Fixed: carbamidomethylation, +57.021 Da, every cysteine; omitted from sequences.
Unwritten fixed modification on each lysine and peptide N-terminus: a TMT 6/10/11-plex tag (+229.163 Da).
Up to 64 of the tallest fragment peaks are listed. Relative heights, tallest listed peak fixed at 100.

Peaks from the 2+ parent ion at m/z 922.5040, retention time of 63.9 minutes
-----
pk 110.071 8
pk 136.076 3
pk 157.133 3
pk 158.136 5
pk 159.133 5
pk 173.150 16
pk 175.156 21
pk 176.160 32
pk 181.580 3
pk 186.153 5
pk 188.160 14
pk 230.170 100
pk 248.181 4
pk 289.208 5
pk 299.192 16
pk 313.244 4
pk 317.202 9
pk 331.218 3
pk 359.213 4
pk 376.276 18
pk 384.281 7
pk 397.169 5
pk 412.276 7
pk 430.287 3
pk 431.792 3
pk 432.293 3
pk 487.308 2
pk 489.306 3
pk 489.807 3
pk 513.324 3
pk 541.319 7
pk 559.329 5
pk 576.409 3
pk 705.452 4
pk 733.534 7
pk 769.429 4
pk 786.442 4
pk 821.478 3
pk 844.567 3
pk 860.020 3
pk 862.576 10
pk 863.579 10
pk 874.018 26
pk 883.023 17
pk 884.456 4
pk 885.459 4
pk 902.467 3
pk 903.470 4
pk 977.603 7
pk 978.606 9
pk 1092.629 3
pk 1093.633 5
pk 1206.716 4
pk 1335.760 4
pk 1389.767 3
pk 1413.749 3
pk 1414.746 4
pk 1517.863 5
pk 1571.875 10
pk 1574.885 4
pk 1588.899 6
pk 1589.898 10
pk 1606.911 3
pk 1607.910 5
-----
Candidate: S[Phospho]IEIDDEKK
Estimated confidence: 0.90
Mods: phosphorylation on S1
Calculated monoisotopic mass: 1842.9948 Da
Matched intensity: 37%
Bond coverage: 6 of 8
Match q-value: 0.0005
Species: Plasmodium falciparum
Measured neutral mass: 1842.993 Da
Order not fixed by the main ion series: I2-I4
Peak labels:
-----
pk 110.071 8 n/a
pk 136.076 3 n/a
pk 157.133 3 n/a
pk 158.136 5 n/a
pk 159.133 5 n/a
pk 173.150 16 n/a
pk 175.156 21 n/a
pk 176.160 32 n/a
pk 181.580 3 n/a
pk 186.153 5 n/a
pk 188.160 14 n/a
pk 230.170 100 whole tag
pk 248.181 4 n/a
pk 289.208 5 n/a
pk 299.192 16 n/a
pk 313.244 4 n/a
pk 317.202 9 n/a
pk 331.218 3 n/a
pk 359.213 4 n/a
pk 376.276 18 y1
pk 384.281 7 n/a
pk 397.169 5 b1
pk 412.276 7 b2-H3PO4
pk 430.287 3 n/a
pk 431.792 3 n/a
pk 432.293 3 n/a
pk 487.308 2 n/a
pk 489.306 3 y4 2+
pk 489.807 3 n/a
pk 513.324 3 n/a
pk 541.319 7 b3-H3PO4
pk 559.329 5 n/a
pk 576.409 3 n/a
pk 705.452 4 n/a
pk 733.534 7 y2
pk 769.429 4 b5-H3PO4
pk 786.442 4 n/a
pk 821.478 3 n/a
pk 844.567 3 y3-H2O
pk 860.020 3 n/a
pk 862.576 10 y3
pk 863.579 10 y3 13C
pk 874.018 26 n/a
pk 883.023 17 n/a
pk 884.456 4 b6-H3PO4
pk 885.459 4 b6-H3PO4 13C
pk 902.467 3 n/a
pk 903.470 4 n/a
pk 977.603 7 y4
pk 978.606 9 n/a
pk 1092.629 3 y5
pk 1093.633 5 n/a
pk 1206.716 4 n/a
pk 1335.760 4 n/a
pk 1389.767 3 n/a
pk 1413.749 3 n/a
pk 1414.746 4 n/a
pk 1517.863 5 n/a
pk 1571.875 10 n/a
pk 1574.885 4 n/a
pk 1588.899 6 n/a
pk 1589.898 10 n/a
pk 1606.911 3 n/a
pk 1607.910 5 n/a
-----

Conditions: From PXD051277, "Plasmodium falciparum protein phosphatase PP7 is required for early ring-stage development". Biological source: Plasmodium falciparum 3D7. Conditions of this sample: strain: 3D7 DiCre PP7-HA:loxP; material: schizonts (saponin-lysed parasite pellet); medium: RPMI 1640 with Albumax II in human erythrocytes; extract: SMOAC phosphopeptide enrichment, basic reversed-phase fractionation; tmt channels: vehicle (DMSO) vs rapamycin-induced PP7 disruption, 5 each; fraction: fraction 4. Cleavage enzyme: trypsin. For these measurements the instrument was Orbitrap Eclipse and fragmentation was done by HCD.